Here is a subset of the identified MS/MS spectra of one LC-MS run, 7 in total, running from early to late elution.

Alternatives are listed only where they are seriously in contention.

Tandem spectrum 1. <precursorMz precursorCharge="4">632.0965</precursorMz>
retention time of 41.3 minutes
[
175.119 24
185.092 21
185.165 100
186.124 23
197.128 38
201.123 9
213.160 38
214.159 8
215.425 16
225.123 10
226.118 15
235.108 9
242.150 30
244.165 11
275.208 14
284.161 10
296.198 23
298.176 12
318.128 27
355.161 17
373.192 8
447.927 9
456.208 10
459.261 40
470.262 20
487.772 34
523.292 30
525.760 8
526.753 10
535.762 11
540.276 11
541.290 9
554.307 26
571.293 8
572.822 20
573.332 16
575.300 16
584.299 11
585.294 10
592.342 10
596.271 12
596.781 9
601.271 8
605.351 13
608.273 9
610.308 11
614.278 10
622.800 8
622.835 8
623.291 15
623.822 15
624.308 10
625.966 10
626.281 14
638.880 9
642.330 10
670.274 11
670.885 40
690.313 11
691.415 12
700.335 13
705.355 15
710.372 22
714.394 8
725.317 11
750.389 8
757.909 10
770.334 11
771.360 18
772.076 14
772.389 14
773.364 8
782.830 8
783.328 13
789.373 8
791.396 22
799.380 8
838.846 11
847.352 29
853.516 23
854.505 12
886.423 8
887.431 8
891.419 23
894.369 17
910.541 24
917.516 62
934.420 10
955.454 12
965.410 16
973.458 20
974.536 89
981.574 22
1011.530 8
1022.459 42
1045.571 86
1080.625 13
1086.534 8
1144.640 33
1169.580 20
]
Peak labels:
* 275.208 = y2 +KK
* 592.342 = y5 +M[Oxidation]AV
* 691.415 = y6 +V
* 917.516 = y8 +PE
* 459.261 = y8 2+
* 974.536 = y9 +G
* 487.772 = y9 2+
* 1045.571 = y10 +A
* 523.292 = y10 2+
* 1144.640 = y11 +V
* 572.822 = y11 2+
* 670.885 = y13 2+ +PV
* 714.394 = y14 2+ +S
* 757.909 = y15 2+ +S
* 213.160 = b2 +VL
* 853.516 = y8-CH4SO
* 910.541 = y9-CH4SO
* 981.574 = y10-CH4SO
* 638.880 = y13-CH4SO 2+
* 584.299 = b12-H2O 2+
* 185.165 = a2
* 226.118 = int(AGP)
* 284.161 = int(SPV)
* 296.198 = int(PVV)
* 318.128 = int(ETS)
* 355.161 = int(PQE)
* 456.208 = int(PQET)
* 614.278 = int(PQETSA)
Best candidate: VLGKPQETSASSPVVAGPEVM[Oxidation]AVKK
Conf.: probable, 90%
Competing matches: none
Formula: C110H189N29O36S
Mass error: -0.1 ppm

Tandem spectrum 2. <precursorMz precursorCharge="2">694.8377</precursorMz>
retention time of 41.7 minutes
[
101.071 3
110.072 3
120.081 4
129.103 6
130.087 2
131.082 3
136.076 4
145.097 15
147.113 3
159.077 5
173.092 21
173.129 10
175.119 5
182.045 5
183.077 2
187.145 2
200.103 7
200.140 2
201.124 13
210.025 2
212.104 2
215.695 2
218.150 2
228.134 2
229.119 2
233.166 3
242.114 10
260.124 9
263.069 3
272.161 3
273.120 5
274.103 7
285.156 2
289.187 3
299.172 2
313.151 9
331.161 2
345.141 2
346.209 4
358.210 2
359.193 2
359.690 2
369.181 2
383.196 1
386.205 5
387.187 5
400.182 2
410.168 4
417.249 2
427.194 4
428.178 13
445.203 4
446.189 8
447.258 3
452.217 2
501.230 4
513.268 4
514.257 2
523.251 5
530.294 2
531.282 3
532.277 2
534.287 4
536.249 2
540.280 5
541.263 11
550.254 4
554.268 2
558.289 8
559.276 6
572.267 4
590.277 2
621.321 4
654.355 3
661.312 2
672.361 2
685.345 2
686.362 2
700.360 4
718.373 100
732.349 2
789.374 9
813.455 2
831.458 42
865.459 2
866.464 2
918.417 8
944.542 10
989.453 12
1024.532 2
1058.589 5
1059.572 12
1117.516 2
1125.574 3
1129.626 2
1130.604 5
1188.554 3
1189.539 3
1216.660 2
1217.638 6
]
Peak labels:
* 175.119 = y1 +R
* 417.249 = y3 +LE
* 532.277 = y4 +D
* 661.312 = y5 +E
* 732.349 = y6 +A
* 789.374 = y7 +G
* 918.417 = y8 +E
* 989.453 = y9 +A
* 1117.516 = y10 +Q
* 1188.554 = y11 +A
* 201.124 = b2 +SL
* 272.161 = b3 +A
* 514.257 = y4-H2O
* 550.254 = y10-H2O 2+
* 383.196 = b4-NH3
* 173.129 = a2
* 101.071 = immonium Q
Best candidate: SLAQAEGAEDLER
Conf.: probable, 90%
Competing matches: none
Formula: C56H93N17O24
Mass error: +2.1 ppm
Looks chimeric with: TASANIIPSSTGAAK (2+, m/z 694.87): y1 147.113, b2 173.092, y2 218.150, b3 260.124, y3 289.187, b4 331.161, y4 346.209, b5 445.203, y5 447.258, y6 534.287, b6 558.289, y7 621.321, y8 718.373, y9 831.458, y10 944.542, y11 1058.589, y12 1129.626, y13 1216.660

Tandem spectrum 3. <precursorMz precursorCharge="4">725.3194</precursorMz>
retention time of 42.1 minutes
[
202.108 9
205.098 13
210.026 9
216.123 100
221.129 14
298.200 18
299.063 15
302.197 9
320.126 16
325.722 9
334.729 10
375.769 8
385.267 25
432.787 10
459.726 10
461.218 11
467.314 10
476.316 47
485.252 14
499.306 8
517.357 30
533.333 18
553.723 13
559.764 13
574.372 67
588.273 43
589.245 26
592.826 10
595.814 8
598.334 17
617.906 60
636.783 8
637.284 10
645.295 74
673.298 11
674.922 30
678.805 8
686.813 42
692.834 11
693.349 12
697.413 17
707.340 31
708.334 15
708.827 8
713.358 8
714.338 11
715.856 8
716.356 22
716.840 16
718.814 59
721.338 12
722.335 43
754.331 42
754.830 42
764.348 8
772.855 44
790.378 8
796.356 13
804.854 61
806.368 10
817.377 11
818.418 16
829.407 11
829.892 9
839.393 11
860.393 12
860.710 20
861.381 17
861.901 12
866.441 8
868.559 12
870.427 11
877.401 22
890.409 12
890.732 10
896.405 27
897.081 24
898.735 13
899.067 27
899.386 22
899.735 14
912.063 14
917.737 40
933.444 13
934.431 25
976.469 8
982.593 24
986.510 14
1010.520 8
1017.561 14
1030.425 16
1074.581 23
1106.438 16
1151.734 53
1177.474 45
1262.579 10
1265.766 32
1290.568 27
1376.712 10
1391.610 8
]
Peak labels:
* 459.726 = y7 2+
* 559.764 = y9 2+ +AE
* 588.273 = y10 2+ +G
* 645.295 = y11 2+ +N
* 718.814 = y12 2+ +M[Oxidation]
* 754.331 = y13 2+ +A
* 804.854 = y14 2+ +T
* 817.377 = y21 3+
* 860.393 = y22 3+ +E
* 898.735 = y23 3+ +D
* 917.737 = y24 3+ +G
* 205.098 = b2 +FG
* 320.126 = b3 +D
* 1106.438 = b9
* 553.723 = b9 2+
* 1177.474 = b10 +A
* 589.245 = b10 2+
* 1290.568 = b11 +L
* 1391.610 = b12 +T
* 686.813 = y12-CH4SO 2+
* 722.335 = y13-CH4SO 2+
* 772.855 = y14-CH4SO 2+
* 796.356 = y14-NH3 2+
* 636.783 = b11-H2O 2+
* 637.284 = b11-H2O 2+ M+1
* 754.830 = y13 2+ M+1
* 899.067 = y23 3+ M+1
Best candidate: FGDEQERDEALTAM[Oxidation]NGAEC[Carbamidomethyl]C[Carbamidomethyl]GRPIR
Conf.: secure, 99%
Competing matches: none
Formula: C115H184N38O44S3
Mass error: -0.2 ppm

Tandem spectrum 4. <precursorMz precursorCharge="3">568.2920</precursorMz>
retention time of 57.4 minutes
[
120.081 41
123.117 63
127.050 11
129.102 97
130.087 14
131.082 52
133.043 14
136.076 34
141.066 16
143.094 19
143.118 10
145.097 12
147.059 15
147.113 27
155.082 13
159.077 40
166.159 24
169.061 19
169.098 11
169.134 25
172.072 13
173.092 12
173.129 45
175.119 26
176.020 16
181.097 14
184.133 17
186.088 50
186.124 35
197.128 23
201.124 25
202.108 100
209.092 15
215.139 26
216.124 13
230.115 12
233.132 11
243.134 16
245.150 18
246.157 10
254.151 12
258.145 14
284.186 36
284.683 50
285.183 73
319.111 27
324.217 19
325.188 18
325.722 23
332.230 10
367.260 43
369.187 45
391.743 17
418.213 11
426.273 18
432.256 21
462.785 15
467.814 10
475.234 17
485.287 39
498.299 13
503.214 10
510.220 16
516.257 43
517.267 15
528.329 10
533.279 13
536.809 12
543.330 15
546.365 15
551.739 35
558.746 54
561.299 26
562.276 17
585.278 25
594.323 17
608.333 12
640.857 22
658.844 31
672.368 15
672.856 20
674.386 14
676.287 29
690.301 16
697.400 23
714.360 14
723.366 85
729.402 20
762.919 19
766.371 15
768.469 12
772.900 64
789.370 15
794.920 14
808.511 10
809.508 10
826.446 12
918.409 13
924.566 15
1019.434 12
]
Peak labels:
* 175.119 = y1 +R
* 246.157 = y2 +A
* 432.256 = y4 +SV
* 561.299 = y5 +E
* 674.386 = y6 +L
* 536.809 = y9 2+ +REL
* 594.323 = y10 2+ +D
* 658.844 = y11 2+ +E
* 723.366 = y12 2+ +E
* 772.900 = y13 2+ +V
* 159.077 = b2 +SA
* 258.145 = b3 +V
* 714.360 = y12-H2O 2+
* 141.066 = b2-H2O
* 131.082 = a2
Best candidate: SAVEEDRELLESVAR
Conf.: secure, 99%
Competing matches: none
Formula: C70H119N21O28
Mass error: +0.5 ppm

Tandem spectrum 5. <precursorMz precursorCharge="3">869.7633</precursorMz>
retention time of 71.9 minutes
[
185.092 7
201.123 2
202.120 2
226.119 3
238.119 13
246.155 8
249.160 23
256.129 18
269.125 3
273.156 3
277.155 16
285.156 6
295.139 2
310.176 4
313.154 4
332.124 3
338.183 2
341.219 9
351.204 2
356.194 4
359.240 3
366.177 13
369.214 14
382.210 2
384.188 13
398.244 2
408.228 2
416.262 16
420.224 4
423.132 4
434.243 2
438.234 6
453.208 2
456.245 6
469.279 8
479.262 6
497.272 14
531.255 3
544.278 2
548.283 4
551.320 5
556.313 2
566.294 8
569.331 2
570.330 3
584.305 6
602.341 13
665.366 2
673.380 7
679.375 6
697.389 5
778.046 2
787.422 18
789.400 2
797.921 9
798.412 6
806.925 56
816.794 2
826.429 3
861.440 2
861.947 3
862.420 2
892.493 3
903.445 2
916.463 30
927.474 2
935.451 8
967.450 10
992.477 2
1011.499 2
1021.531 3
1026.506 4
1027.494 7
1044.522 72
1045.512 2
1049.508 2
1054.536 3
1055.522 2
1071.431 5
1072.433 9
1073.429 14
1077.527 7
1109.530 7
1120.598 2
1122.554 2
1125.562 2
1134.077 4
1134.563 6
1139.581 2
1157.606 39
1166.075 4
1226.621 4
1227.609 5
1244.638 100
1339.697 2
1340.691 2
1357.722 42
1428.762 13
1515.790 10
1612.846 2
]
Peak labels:
* 310.176 = y2 +YK
* 570.330 = y4 +IF
* 927.474 = y7 +LED
* 967.450 = y15 2+
* 1109.530 = y18 2+ +GNL
* 1166.075 = y19 2+ +I
* 277.155 = b2 +LY
* 935.451 = y15-CH4SO 2+
* 1077.527 = y18-CH4SO 2+
* 544.278 = b5-NH3
* 1244.638 = b11-CH4SO
* 249.160 = a2
Best candidate: LYIGNLPM[Oxidation]DM[Oxidation]KEKDLEDIFYK
Conf.: probable, 90%
Competing matches: none
Formula: C118H183N25O37S2
Mass error: +1.2 ppm

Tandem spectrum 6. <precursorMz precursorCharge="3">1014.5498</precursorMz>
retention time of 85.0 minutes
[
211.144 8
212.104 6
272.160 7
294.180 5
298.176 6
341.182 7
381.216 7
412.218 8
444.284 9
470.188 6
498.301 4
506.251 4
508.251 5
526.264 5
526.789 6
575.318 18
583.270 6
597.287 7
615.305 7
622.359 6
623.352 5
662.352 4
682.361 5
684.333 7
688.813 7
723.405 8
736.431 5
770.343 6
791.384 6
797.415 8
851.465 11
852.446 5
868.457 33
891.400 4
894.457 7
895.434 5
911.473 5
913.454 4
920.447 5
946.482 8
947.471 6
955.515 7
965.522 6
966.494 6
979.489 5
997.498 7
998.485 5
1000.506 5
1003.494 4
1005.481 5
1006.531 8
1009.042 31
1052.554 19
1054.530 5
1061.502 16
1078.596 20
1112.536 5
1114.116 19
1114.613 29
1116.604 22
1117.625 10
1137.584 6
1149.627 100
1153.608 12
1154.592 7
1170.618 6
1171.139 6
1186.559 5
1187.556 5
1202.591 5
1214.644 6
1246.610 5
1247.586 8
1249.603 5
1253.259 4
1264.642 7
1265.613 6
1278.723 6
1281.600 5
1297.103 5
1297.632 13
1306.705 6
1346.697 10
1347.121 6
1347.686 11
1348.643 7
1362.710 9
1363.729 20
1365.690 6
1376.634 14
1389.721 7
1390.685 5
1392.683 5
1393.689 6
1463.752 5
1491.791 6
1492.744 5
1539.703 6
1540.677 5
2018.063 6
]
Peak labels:
* 662.352 = y5
* 381.216 = y6 2+ +V
* 955.515 = y8 +PP
* 1052.554 = y9 +P
* 526.789 = y9 2+
* 1149.627 = y10 +P
* 575.318 = y10 2+
* 1264.642 = y11 +D
* 1491.791 = y13 +VQ
* 1009.042 = y18 2+
* 1114.116 = y20 2+ +PL
* 1306.705 = y25 2+
* 272.160 = b3 +SLA
* 615.305 = b8
* 341.182 = b4-H2O
* 412.218 = b5-H2O
* 526.264 = b7-H2O
* 684.333 = b9-H2O
* 797.415 = b10-H2O
* 894.457 = b11-H2O
* 294.180 = int(PPV)
* 298.176 = int(SLP)
* 623.352 = int(PLPPFA)
* 1114.613 = y20 2+ M+1
Best candidate: SLASAGGASLPLPPFAIVQDPPPPVTEERK
Conf.: probable, 85%
Competing matches: SLASAGGASLPLPPFAIQVDPPPPVTEERK - outside chance, 5%
The order of two neighbouring residues is in doubt.
Formula: C138H221N35O42
Mass error: +1.4 ppm

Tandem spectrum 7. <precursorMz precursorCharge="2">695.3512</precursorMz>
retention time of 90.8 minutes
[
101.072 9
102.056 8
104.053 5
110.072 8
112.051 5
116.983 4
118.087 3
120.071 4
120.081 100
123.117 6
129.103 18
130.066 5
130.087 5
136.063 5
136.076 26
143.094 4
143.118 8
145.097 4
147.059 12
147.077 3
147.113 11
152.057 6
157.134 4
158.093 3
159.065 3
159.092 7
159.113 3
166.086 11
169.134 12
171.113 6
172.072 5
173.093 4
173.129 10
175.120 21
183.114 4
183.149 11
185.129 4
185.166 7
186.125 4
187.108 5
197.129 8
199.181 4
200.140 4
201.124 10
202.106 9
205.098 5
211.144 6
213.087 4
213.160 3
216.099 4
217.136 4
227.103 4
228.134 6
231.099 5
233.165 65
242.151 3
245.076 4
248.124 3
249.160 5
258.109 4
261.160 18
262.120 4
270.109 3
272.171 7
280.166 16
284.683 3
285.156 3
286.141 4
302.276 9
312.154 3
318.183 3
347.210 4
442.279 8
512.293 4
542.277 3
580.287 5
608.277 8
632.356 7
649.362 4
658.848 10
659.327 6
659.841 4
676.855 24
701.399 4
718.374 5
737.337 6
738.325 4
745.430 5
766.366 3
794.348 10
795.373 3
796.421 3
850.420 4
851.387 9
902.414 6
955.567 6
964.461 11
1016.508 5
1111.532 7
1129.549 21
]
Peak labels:
* 166.086 = y1 +F
* 659.327 = y5
* 902.414 = y7 +EN
* 1129.549 = y10 +GGI
* 261.160 = b2 +LF
* 318.183 = b3 +G
* 1111.532 = b10
* 850.420 = b8-H2O
* 233.165 = a2
* 228.134 = int(GGI)
* 262.120 = int(FGG)
* 102.056 = immonium E
* 110.072 = immonium H
* 120.081 = immonium F
* 159.092 = immonium W
Best candidate: LFGGIENHWGIF
Conf.: secure, 99%
Competing matches: none
Formula: C68H92N16O16
Mass error: +0.1 ppm

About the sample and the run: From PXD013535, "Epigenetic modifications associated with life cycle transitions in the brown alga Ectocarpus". The sample was sourced from Ectocarpus siliculosus. Recorded for this sample: strain: Ec32; material: histones from isolated nuclei; extract: acid-extracted histones, SDS-PAGE gel band, protease digest. The digesting enzyme was trypsin. Spectra from Q Exactive HF-X, fragmentation method HCD.